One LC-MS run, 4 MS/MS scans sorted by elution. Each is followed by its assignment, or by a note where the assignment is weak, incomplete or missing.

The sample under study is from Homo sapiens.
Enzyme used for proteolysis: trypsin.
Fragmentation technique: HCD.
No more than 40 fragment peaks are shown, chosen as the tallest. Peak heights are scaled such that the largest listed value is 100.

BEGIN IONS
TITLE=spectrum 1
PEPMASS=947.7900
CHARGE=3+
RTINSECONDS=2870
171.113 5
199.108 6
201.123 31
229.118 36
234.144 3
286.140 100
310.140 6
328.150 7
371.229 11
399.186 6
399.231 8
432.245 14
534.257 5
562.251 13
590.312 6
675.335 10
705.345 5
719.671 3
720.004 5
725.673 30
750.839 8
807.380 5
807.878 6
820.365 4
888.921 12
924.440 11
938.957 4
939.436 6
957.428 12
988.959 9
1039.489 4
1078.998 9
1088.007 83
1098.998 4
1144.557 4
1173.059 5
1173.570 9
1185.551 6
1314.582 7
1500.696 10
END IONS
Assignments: y2 (234.144) | y4 (432.245) | y6 (590.312) | y7 (705.345) | y8 (820.365) | y9 (957.428) | y11 (1185.551) | y12 (1314.582) | y14 (1500.696) | y14 2+ (750.839) | y15 2+ (807.380) | y16 2+ (888.921) | y17 2+ (924.440) | y18 2+ (988.959) | y19 2+ (1039.489) | y20 2+ (1088.007) | y21 2+ (1144.557) | y22 2+ (1173.059) | y20-H2O 2+ (1078.998) | internal LG (171.113) | internal PT (199.108) | internal IS (201.123) | internal DL (229.118) | internal DLG (286.140) | internal PTE-H2O (310.140) | internal PTE (328.150) | internal PTEA (399.186) | internal PTEAY (562.251) | internal PTEAYI (675.335) | y15 2+ isotope (807.878) | y22 2+ isotope (1173.570)
Likeliest peptide: [Carbamyl]-PKDLGLPTEAYISVEEVHDDGTPTSK
Match probability: 90%
Backbone bonds with an ion: 17 of 25 | Protein's organism: Homo sapiens | Observed mass: 2840.348 Da

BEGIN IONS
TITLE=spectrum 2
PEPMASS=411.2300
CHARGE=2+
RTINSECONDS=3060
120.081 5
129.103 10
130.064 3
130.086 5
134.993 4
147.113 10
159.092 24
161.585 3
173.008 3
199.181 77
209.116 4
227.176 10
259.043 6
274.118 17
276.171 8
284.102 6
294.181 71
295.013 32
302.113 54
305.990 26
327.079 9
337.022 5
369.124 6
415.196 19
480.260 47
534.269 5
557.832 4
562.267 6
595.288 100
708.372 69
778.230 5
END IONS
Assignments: y1 (147.113) | y2 (294.181) | y3 (480.260) | y4 (595.288) | y5 (708.372) | b2 (227.176) | y1-H2O (129.103) | y1-NH3 (130.086) | y2-H2O (276.171) | a2 (199.181) | internal DW-CO (274.118) | internal DW (302.113) | internal LDW (415.196) | internal LDWF (562.267) | F immonium (120.081) | W immonium (159.092)
Likeliest peptide: LLDWFK
Match probability: 99%
Backbone bonds with an ion: 5 of 5 | Observed mass: 820.445 Da

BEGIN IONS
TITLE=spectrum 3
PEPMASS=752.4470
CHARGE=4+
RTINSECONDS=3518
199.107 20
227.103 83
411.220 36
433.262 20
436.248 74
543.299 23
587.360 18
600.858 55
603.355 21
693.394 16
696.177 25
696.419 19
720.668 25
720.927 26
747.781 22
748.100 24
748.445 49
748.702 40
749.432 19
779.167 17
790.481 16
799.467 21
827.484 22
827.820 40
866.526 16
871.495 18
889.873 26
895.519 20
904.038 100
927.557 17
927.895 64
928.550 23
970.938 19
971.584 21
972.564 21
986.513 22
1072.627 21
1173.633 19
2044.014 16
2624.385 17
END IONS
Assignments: y5 (587.360) | y7 (871.495) | y7 2+ (436.248) | y8 (986.513) | y9 2+ (543.299) | y13 2+ (749.432) | y16 2+ (904.038) | y17 2+ (972.564) | y20 3+ (747.781) | y21 3+ (790.481) | y24 3+ (889.873) | y25 3+ (927.557) | b2 (227.103) | b4 (411.220) | b8 2+ (433.262) | b11 2+ (600.858) | y16-NH3 2+ (895.519) | b7-H2O (748.445) | a2 (199.107)
Likeliest peptide: PELAVQKVVVHPLVLLSVVDHFNRIGK
Match probability: 99%
Backbone bonds with an ion: 13 of 26 | Protein's organism: Homo sapiens | Observed mass: 3005.759 Da

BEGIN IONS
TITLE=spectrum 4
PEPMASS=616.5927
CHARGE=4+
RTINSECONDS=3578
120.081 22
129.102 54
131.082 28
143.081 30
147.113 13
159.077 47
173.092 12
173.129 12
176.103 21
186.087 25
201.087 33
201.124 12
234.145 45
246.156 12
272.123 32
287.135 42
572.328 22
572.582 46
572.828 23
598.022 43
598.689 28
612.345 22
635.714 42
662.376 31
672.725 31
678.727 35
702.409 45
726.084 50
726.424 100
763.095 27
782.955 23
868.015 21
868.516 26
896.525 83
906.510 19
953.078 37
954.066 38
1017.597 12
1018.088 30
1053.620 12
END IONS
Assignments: y1 (147.113) | y2 (234.145) | y11 2+ (662.376) | y12 2+ (726.424) | y13 2+ (782.955) | y15 2+ (868.015) | y16 2+ (896.525) | y16 3+ (598.022) | y17 2+ (953.078) | y17 3+ (635.714) | y18 2+ (1017.597) | y18 3+ (678.727) | y19 3+ (702.409) | y20 3+ (726.084) | b2 (159.077) | b3 (287.135) | y1-H2O (129.102) | y10-NH3 2+ (572.328) | a2 (131.082) | internal AA (143.081) | internal AE-CO (173.092) | internal SI-CO (173.129) | internal GQ (186.087) | internal AE (201.087) | internal SI (201.124) | internal AAE (272.123) | F immonium (120.081) | y10-NH3 2+ isotope (572.828) | y15 2+ isotope (868.516)
Likeliest peptide: TGQAAELGGLLKYVRPFLNSISK isolated at M+1
Match probability: 80%
Other possibilities: TGQ[Deamidated]AAELGGLLKYVRPFLNSISK 10%
The 1 Da shift has two readings: isotope or deamidation.
Protein's organism: Homo sapiens | Observed mass: 2462.342 Da (M+1 peak)